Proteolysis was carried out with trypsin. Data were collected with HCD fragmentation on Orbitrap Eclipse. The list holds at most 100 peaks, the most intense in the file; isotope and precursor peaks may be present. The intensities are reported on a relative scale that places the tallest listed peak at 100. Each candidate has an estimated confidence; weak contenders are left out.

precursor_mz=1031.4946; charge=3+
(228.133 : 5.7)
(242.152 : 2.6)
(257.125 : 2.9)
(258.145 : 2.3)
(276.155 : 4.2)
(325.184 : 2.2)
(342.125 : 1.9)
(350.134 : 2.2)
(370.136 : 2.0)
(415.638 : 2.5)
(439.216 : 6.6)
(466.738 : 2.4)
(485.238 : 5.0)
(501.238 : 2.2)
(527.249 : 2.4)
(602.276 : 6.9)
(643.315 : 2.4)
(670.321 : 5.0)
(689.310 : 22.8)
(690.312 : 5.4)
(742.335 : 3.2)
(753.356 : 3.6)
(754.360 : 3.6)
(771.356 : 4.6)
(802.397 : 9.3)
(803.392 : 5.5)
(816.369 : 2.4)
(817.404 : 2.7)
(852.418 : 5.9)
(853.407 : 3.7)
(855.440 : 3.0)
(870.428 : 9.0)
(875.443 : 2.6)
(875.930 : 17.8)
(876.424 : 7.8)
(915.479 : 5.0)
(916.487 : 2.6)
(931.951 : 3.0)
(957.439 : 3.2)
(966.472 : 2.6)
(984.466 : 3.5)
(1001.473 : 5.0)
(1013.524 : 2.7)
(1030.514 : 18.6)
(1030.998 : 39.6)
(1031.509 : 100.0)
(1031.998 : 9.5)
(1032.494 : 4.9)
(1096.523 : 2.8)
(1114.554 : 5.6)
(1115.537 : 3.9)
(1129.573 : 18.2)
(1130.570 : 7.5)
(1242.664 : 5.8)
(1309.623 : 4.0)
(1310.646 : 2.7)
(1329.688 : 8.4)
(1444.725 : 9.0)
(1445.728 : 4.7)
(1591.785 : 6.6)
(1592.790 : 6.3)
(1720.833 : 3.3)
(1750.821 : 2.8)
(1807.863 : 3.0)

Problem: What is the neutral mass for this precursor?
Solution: 3091.462 Da, obtained as 3 × (m/z − 1.00728).

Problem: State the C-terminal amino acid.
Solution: K (lysine).

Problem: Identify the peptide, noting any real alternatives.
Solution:
1. VQQEGQTVMLGNSEFDSLVDLISYYEK: secure

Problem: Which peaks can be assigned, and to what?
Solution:
ion	m/z
y2	276.155
y3	439.216
y4	602.276
y5	689.310
y6	802.397
y7	915.479
y9	1129.573
y10	1242.664
y11	1329.688
y12	1444.725
y13	1591.785
y14	1720.833
y15	1807.863
b2	228.133
b4	485.238
b6	670.321
b7	771.356
b8	870.428
b9	1001.473
b10	1114.554
y2-H2O	258.145
b7-H2O	753.356
b8-H2O	852.418
b8-NH3	853.407
int(QQ)	257.125
int(FDS)	350.134
int(ISYY)	527.249
y5 iso1	690.312
y7 iso1	916.487
y9 iso1	1130.570
y12 iso1	1445.728
y13 iso1	1592.790